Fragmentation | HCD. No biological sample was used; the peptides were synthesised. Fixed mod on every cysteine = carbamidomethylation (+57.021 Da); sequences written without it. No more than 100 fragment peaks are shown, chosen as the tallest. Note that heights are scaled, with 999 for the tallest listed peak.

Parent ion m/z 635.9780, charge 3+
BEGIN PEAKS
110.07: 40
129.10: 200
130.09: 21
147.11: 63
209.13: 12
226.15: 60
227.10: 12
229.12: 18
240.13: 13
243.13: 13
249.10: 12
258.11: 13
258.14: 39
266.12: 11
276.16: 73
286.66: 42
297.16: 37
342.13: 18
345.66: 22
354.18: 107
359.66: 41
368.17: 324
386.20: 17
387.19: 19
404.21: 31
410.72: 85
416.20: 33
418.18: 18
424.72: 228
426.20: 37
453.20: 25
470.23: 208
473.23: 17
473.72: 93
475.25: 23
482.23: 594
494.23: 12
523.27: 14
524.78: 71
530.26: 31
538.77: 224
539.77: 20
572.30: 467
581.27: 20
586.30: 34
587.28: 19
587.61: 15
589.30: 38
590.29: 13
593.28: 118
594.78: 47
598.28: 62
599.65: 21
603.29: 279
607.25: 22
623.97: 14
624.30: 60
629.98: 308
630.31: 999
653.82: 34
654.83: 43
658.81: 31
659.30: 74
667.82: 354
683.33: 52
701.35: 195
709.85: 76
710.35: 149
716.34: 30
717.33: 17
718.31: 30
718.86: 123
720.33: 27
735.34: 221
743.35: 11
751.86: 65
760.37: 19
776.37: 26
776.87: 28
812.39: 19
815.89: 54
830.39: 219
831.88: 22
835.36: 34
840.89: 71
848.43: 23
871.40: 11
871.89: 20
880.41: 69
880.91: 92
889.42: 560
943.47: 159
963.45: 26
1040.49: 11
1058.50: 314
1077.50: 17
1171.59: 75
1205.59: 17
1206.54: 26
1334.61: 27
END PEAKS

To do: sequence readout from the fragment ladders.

Precursor at m/z 635.9780 and 3+, hence neutral mass 1904.912 Da.

y series read C-terminus first; origin at water plus a proton (19.018):
y1 147.11: +128.09 = K
y2 276.16: +129.05 = E
y3 404.21: +128.05 = Q
y4 475.25: +71.04 = A
y5 572.30: +97.05 = P
y6 701.35: +129.05 = E
y7 830.39: +129.04 = E
y8 943.47: +113.08 = L/I
y9 1058.50: +115.03 = D
y10 1171.59: +113.09 = L/I
Step from the final y ion to the whole peptide (MH+): 734.33 = a gap, not read here

Here is the b series, read from the N-terminus and starting from a proton (1.007):
b2 226.15: +225.14 = tentatively K + P, order unknown
b4 470.23: +244.08 = tentatively D + E, or M(+15.99) + P, order unknown
b5 598.28: +128.05 = Q
b6 735.34: +137.06 = H
b7 848.43: +113.09 = L/I
b8 963.45: +115.02 = D
b? 1334.61: +371.16 = a gap, not read here

That gives <225.14><244.08>QHLDLEEPAQEK; these steps do not settle the rest. Leu and Ile weigh the same, so both are written L.

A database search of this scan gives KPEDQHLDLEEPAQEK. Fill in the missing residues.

The gap of 225.14 is KP, calculated 225.148.
The gap of 244.08 is ED, calculated 244.070.
Calculated mass 1904.912 Da; observed 1904.912 Da.

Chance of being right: 99%
Annotation:
mz,ion
147.11,y1
276.16,y2
404.21,y3
475.25,y4
572.30,y5
286.66,y5^2
701.35,y6
830.39,y7
943.47,y8
1058.50,y9
1171.59,y10
586.30,y10^2
654.83,y11^2
718.86,y12^2
776.37,y13^2
840.89,y14^2
889.42,y15^2
593.28,y15^3
226.15,b2
470.23,b4
598.28,b5
735.34,b6
368.17,b6^2
848.43,b7
424.72,b7^2
963.45,b8
482.23,b8^2
538.77,b9^2
603.29,b10^2
1334.61,b11
667.82,b11^2
716.34,b12^2
751.86,b13^2
815.89,b14^2
880.41,b15^2
129.10,y1-18
130.09,y1-17
258.14,y2-18
386.20,y3-18
387.19,y3-17
683.33,y6-18
812.39,y7-18
1040.49,y9-18
709.85,y12-18^2
710.35,y12-17^2
831.88,y14-18^2
880.91,y15-17^2
209.13,b2-17
453.20,b4-17
227.10,b4-17^2
717.33,b6-18
718.31,b6-17
359.66,b6-17^2
416.20,b7-17^2
473.23,b8-18^2
473.72,b8-17^2
530.26,b9-17^2
594.78,b10-17^2
658.81,b11-18^2
659.30,b11-17^2
743.35,b13-17^2
871.40,b15-18^2
871.89,b15-17^2
629.98,precursor-18^3
630.31,precursor-17^3
229.12,int LD
243.13,int LE
258.11,int QE
266.12,int QH
297.16,int PAQ
342.13,int PED
426.20,int EPAQ
494.23,int DQHL
607.25,int PEDQH
720.33,int PEDQHL
110.07,immonium H
776.87,y13^2 13C